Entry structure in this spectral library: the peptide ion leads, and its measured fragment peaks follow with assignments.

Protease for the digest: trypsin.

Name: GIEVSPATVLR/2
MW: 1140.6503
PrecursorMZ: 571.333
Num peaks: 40
120.0805 126
127.0866 47
133.0611 64
136.0756 196
143.1179 999 a2
156.0766 185
157.0968 46 int. SP-CO
169.0968 69 int. PA
171.1127 511 b2
175.1190 304 y1
183.1129 61 int. TV-H2O
185.0917 60 int. SP
199.0714 83
201.1232 196 int. TV
216.0980 290
227.1143 51
229.1177 53 int. EV
251.0678 47
252.1350 47 int. PAT-H2O
256.1308 47 int. SPA
270.1450 80 int. PAT
298.1419 83
300.1559 291 b3
327.8829 131
328.7082 114 y6²⁺
345.2271 52
351.2024 50
368.1549 78
386.1657 93
474.9054 49
488.3207 96 y4
559.3542 78 y5
626.3983 559
656.4070 586 y6
739.4818 120
743.4402 671 y7
826.5093 96
842.5103 354 y8
927.5535 241
971.5526 265 y9
Probability: 0.99

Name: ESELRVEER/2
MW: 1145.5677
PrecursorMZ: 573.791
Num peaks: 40
136.0758 59
158.0923 35 y1-NH3
175.1189 230 y1
193.0969 38
197.1284 60
223.1438 206
241.1545 999
258.1804 56
284.1960 76
285.1556 35
304.1616 216 y2
322.9444 38
325.9284 38
329.2547 162
352.9534 58
357.2494 215
387.2061 35
401.2325 130 y6²⁺
416.2702 80
419.9162 57
420.9471 82
426.2701 55
432.2627 35
433.2047 34 y3
460.2584 254
473.2533 99
501.2478 34
509.2700 109 y8²⁺
529.2837 93
530.2739 123
532.2746 51 y4
540.3153 121
546.3066 324
556.2911 57
557.2733 120
564.7849 182 precursor-H2O²⁺
671.3442 40 y5-NH3
784.4302 33 y6-NH3
815.4226 35 a7
843.4211 95 b7
Probability: 0.99